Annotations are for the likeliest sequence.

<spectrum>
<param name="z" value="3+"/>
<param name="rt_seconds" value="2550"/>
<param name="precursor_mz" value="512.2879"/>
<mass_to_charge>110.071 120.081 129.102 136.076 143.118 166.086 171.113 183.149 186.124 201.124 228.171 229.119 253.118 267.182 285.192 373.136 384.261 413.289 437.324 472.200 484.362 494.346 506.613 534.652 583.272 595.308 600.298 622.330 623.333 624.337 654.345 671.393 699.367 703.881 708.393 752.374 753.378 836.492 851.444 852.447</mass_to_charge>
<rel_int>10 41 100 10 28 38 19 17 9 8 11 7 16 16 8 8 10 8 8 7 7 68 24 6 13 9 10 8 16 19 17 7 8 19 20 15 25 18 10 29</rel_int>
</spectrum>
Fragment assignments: 166.09: y1 +F, 253.12: y2 +S, 595.31: y5 +KVD, 708.39: y6 +L, 836.49: y7 +K, 654.35: y11^2, 703.88: y12^2 +V, 228.17: b2 +KV, 600.30: b5 +DQE, 699.37: b6 +V, 583.27: b5-17, 506.61: parent-17^3, 373.14: DQE internal, 120.08: F immonium
Interpretation: KVDQEVKLKVDSF
P(correct): 99%
Alternative assignments: n/a
Molecular formula: C69H115N17O22 | Monoisotopic mass: 1533.8403 Da | Backbone bonds with an ion: 8 of 12 | Observed mass: 1533.842 Da | Order not fixed by the main ion series: D3-E5, K9-D11

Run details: The study's record names Escherichia coli and Homo sapiens. Sample details: strain: A549; material: cells. These are peptides measured without any protease digest. The fragmentation method was HCD, and the measurements were made on Orbitrap Exploris 480.